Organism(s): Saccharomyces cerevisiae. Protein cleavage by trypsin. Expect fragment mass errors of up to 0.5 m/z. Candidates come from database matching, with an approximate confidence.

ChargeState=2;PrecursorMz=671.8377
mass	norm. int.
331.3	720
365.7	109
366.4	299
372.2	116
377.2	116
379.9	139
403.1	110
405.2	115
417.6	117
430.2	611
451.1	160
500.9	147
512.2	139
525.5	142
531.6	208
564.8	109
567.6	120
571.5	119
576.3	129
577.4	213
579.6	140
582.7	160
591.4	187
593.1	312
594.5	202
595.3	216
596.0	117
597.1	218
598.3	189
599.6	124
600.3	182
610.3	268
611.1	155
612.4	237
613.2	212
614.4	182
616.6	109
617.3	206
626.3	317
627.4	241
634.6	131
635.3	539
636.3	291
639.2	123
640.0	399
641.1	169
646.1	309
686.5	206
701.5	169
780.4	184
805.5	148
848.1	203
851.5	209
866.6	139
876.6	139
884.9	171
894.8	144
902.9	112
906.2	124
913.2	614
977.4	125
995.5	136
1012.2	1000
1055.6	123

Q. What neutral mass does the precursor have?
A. 1341.661 Da, from (m/z − 1.00728) × 2.

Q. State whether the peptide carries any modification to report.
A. No, there is none to report.

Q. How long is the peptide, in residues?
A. The peptide is 11 residues long.

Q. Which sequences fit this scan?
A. DFQFEVFVPSK 90%

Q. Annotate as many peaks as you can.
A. 331.3 [y3], 430.2 [y4], 577.4 [y5], 805.5 [y7], 913.2 [b7], 995.5 [b8-NH3], 1012.2 [b8]

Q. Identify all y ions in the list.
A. y3, y4, y5 and y7.

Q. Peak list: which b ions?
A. b7 and b8.

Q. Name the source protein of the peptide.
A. Arrestin-related trafficking adapter 6 (ALY1, P36117), residues 456 to 466.